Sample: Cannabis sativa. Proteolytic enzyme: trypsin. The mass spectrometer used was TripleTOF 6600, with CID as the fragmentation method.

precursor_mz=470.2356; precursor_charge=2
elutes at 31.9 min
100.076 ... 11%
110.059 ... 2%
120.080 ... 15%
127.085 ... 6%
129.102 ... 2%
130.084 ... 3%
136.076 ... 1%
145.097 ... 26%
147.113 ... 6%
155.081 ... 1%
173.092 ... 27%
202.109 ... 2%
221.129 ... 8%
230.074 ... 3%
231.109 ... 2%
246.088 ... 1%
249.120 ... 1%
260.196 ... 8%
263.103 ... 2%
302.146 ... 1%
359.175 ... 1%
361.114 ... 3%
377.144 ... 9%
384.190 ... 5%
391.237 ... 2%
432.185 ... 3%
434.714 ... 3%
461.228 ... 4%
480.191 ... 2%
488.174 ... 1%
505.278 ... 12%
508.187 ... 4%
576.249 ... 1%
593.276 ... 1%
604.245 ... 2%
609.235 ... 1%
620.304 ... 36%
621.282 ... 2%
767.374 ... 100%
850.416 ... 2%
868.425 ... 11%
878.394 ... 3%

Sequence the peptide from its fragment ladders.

Taking the precursor at m/z 470.2356 with its charge of 2+, we get a neutral mass of 938.457 Da.

For the y series, read from the C-terminus and start from water plus a proton (19.018):
y1 147.113: +128.095 = K
y2 260.196: +113.083 = L/I
y3 391.237: +131.041 = M
y4 505.278: +114.041 = N
y5 620.304: +115.026 = D
y6 767.374: +147.070 = F
y7 868.425: +101.051 = T
Mass difference, last y ion to MH+: 71.04 = A

The matching peptide is ATFDNMLK; 938.453 Da is its calculated mass. The steps do not tell L from I, so the letters chosen there are not shown by the ladders.

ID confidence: almost certain, 99%
Explained peaks:
imm F	120.080
y1-H2O	129.102
y1-NH3	130.084
a2	145.097
y1	147.113
b2-H2O	155.081
b2	173.092
int. NM	246.088
y2	260.196
int. FD	263.103
b3-H2O	302.146
int. NML	359.175
int. FDN	377.144
y6++	384.190
y3	391.237
y7++	434.714
parent-H2O++	461.228
y4	505.278
int. FDNM	508.187
y5	620.304
y6	767.374
y7-H2O	850.416
y7	868.425